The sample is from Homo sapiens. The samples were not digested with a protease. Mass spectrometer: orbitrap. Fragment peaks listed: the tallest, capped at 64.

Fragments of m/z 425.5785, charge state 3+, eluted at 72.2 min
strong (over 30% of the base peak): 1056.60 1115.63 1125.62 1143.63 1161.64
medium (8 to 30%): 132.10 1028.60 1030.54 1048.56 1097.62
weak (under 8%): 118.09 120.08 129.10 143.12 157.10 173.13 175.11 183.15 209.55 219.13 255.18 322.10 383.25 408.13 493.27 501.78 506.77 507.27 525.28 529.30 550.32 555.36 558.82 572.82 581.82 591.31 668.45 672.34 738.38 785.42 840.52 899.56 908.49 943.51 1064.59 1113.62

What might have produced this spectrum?
LPRGLFRSESL (very strong, 99%)

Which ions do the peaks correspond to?
120.08  immonium F
132.10  y1
183.15  a2
219.13  y2
591.31  y5
738.38  y6
840.52  b7
908.49  y8
1028.60  a9
1056.60  b9
1064.59  y9
1115.63  a10
1125.62  b10-H2O
1143.63  b10
1161.64  y10

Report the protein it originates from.
Rho guanine nucleotide exchange factor 2 (ARHGEF2, Q92974), residues 636 to 646.

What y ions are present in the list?
y1, y2, y5, y6, y8, y9 and y10.

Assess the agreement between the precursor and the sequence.
The m/z calculates to 425.5787, so the error is -0.5 ppm.

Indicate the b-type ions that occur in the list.
b7, b9 and b10.